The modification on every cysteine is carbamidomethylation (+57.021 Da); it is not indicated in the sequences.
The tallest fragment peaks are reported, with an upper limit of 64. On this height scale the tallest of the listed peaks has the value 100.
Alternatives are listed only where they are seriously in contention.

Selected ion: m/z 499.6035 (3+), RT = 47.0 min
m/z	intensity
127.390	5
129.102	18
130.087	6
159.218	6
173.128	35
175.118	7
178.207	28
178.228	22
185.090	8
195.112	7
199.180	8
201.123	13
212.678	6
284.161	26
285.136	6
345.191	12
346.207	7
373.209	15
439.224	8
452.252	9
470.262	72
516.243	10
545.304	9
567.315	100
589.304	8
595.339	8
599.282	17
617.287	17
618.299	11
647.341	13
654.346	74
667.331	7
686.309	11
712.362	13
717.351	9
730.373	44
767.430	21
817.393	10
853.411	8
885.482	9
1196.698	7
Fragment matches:
* 373.209 = y3 +PEK
* 470.262 = y4 +P
* 567.315 = y5 +P
* 284.161 = y5++
* 654.346 = y6 +S
* 767.430 = y7 +L
* 516.243 = b4
* 617.287 = b5 +T
* 730.373 = b6 +I
* 129.102 = y1-H2O
* 130.087 = y1-NH3
* 452.252 = y4-H2O
* 599.282 = b5-H2O
* 712.362 = b6-H2O
* 667.331 = b12-NH3++
* 173.128 = int. LS-CO
* 185.090 = int. SP
* 195.112 = int. PP
* 201.123 = int. LS
Possible sequences:
- GK[GG]SETILSPPPEK 99%
Modified residues: a diglycine remnant of ubiquitin on K2
Explained intensity: 70%
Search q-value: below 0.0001
Protein match: Core histone macro-H2A.2 (MACROH2A2, Q9P0M6)
Residues: 122-134
Species: Homo sapiens
Observed mass: 1495.789 Da
Order not shown by the fragments: G1-E4, P11-K13

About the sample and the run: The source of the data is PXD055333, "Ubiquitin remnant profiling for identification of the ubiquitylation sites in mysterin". The sample derives from Homo sapiens. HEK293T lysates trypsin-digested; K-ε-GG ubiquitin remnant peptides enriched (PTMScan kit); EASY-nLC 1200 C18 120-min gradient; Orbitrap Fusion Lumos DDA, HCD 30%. Conditions of this sample: strain: HEK293T; material: cells; extract: K-ε-GG ubiquitin remnant peptide enrichment. Enzyme used for proteolysis: trypsin. MS/MS on Orbitrap Fusion Lumos, fragmentation by HCD.